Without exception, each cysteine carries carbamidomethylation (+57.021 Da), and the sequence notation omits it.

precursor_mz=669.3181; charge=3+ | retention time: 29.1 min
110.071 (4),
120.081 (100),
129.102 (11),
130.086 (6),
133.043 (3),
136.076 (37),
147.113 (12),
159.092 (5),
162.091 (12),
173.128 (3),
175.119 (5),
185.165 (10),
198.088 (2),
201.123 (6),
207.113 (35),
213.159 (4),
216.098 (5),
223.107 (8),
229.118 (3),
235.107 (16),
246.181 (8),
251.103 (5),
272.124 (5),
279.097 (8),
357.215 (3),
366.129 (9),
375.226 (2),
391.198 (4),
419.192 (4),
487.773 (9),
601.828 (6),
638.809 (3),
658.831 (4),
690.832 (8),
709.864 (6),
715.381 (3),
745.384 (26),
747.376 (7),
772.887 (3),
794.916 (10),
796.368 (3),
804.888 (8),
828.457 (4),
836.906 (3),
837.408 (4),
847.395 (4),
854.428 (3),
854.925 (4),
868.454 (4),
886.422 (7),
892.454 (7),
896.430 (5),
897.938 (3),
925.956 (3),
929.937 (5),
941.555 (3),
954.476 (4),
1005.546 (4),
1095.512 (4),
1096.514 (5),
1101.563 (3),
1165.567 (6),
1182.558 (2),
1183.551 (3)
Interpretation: FSYDLSQCINQM[+15.9949]KEVK 0.99
Modifications: oxidation on M12
Monoisotopic mass: 2004.9285 Da
Precursor mass error: +2.0 ppm
Share of listed intensity explained: 68%
Bonds covered: 11 of 15
Order not shown by the fragments: S6-Q7, N10-K13
Interpreted peaks: 120.081: imm(F); 129.102: y1-H2O; 130.086: y1-NH3; 133.043: imm(C(cam)); 136.076: imm(Y); 147.113: y1; 173.128: int(LS-CO); 198.088: int(SQ-H2O); 201.123: int(LS); 207.113: a2; 216.098: int(SQ); 223.107: int(SY-CO); 229.118: int(DL); 235.107: b2; 246.181: y2; 251.103: int(SY); 279.097: int(YD); 357.215: y3-H2O; 366.129: int(SYD); 375.226: y3; 638.809: y10-NH3++; 658.831: y11-CH4SO++; 690.832: y11++; 747.376: y12++; 772.887: y13-CH4SO++; 796.368: y13-NH3++; 804.888: y13++; 828.457: y7-CH4SO; 886.422: y14++; 892.454: y7; 897.938: y15-CH4SO++; 929.937: y15++; 1005.546: y8; 1101.563: y9-CH4SO; 1165.567: y9

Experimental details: The sample was taken from Homo sapiens. Fragment ions were generated by HCD.